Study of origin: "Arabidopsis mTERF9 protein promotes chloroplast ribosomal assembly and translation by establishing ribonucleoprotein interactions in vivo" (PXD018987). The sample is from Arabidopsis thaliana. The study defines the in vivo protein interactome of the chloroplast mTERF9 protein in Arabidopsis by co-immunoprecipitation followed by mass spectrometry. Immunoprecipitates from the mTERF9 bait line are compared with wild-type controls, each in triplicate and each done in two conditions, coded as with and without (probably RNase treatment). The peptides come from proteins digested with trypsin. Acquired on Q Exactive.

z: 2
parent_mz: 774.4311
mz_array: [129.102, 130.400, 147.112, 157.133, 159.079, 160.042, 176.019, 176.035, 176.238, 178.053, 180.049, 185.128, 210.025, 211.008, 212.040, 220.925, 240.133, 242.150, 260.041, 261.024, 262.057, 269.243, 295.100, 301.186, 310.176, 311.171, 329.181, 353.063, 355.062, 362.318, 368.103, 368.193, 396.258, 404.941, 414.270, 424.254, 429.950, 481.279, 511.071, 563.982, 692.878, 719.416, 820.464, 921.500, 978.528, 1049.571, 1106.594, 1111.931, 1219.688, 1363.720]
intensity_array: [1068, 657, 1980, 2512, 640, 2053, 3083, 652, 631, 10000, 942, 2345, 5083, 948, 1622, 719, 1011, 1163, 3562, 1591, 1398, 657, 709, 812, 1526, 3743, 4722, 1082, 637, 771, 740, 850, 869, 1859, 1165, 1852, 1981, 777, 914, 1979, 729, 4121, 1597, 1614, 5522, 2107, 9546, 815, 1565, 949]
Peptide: ALGSIGAGTTPGRVYK
Confidence in the match: almost certain
Alternative assignments: none
Mods: none
Molecular formula: C68H114N20O21
Calculated mass: 1546.8467 Da
Matched intensity: 50%
Bond coverage: 11 of 15
Ion assignments: 1106.594 -> y11 | 978.528 -> y9 | 329.181 -> b4 | 719.416 -> y6 | 311.171 -> b4-H2O | 157.133 -> a2 | 185.128 -> b2 | 1049.571 -> y10 | 147.112 -> y1 | 424.254 -> b5-H2O | 921.500 -> y8 | 820.464 -> y7 | 1219.688 -> y12 | 310.176 -> y2 | 242.150 -> b3 | 129.102 -> y1-H2O | 1363.720 -> y14 | 301.186 -> a4 | 481.279 -> b6-H2O